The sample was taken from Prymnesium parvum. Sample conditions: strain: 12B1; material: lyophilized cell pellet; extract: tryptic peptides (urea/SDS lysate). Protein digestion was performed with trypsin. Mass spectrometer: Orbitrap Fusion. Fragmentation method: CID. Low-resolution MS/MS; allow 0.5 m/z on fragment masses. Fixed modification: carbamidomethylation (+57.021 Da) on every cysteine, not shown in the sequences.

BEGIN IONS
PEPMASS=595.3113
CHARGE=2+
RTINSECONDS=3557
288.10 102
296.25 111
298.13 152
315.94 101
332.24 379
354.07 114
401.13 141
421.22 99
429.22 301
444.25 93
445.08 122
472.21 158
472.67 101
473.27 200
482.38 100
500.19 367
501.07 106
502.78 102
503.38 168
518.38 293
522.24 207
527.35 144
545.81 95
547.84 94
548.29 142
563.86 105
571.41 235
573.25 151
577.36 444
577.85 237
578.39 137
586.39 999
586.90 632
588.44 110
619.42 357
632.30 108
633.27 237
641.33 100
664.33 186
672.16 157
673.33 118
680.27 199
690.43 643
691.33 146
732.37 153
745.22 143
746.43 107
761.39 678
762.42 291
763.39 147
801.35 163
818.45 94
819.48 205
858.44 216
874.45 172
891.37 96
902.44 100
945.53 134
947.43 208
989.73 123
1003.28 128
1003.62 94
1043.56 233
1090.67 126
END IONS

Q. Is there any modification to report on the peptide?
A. None to report.

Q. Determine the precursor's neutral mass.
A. Neutral mass = 2 × (m/z − 1.00728) = 1188.608 Da.

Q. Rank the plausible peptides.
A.
1. VSEIAATWGQK (very high, 99%)

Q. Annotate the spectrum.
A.
m/z 288.10: a3
m/z 298.13: b3-H2O
m/z 332.24: y3
m/z 429.22: b4
m/z 482.38: b5-H2O
m/z 500.19: b5 or y4-H2O
m/z 518.38: y4
m/z 545.81: y10^2
m/z 571.41: b6
m/z 586.39: prec-H2O^2
m/z 619.42: y5
m/z 690.43: y6
m/z 691.33: y6 13C
m/z 761.39: y7
m/z 762.42: y7 13C
m/z 858.44: b8
m/z 874.45: y8
m/z 1003.62: y9
m/z 1043.56: b10
m/z 1090.67: y10

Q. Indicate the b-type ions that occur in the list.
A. b4, b6, b8 and b10.

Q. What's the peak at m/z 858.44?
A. The m/z 858.44 peak is b8, meaning the first 8 residues (VSEIAATW), charge 1+.